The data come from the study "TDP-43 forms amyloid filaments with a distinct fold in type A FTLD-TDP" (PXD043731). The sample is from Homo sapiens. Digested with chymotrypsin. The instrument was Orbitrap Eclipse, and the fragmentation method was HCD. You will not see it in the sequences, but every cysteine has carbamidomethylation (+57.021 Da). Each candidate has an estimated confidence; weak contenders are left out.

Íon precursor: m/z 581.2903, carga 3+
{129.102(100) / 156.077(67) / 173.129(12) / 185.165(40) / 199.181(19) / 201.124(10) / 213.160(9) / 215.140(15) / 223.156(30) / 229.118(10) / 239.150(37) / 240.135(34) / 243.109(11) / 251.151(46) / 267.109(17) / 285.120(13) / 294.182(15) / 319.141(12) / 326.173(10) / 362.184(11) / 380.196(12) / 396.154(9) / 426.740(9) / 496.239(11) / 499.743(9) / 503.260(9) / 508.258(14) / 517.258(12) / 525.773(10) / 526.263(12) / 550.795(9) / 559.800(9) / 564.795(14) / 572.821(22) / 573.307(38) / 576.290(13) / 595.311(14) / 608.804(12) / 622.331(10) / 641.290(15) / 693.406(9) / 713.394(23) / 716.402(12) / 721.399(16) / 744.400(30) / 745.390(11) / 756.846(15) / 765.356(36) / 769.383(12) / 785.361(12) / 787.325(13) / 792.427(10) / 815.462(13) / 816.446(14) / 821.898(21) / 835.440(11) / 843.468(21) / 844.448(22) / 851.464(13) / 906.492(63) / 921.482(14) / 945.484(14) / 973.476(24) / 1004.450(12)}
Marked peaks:
156.077  y_1
185.165  a_2
213.160  b_2
267.109  y_2-H2O
285.120  y_2
396.154  y_3-NH3
526.263  y_4
608.804  b_10^2
641.290  y_5
713.394  b_6
756.846  y_12-NH3^2
765.356  y_12^2
769.383  y_6
821.898  y_13^2
945.484  a_8
973.476  b_8
Peptide: VISREQMEKDIQEH
Probability correct: 0.99
PTMs: none | Calculated mass: 1740.8465 Da | Mass error: +1.5 ppm | Explained intensity: 28% | Protein: Disks large homolog 2 (DLG2, Q15700) | Species: Homo sapiens | Measured neutral mass: 1740.849 Da | Order not shown by the fragments: S3-Q6, M7-E8, I11-Q12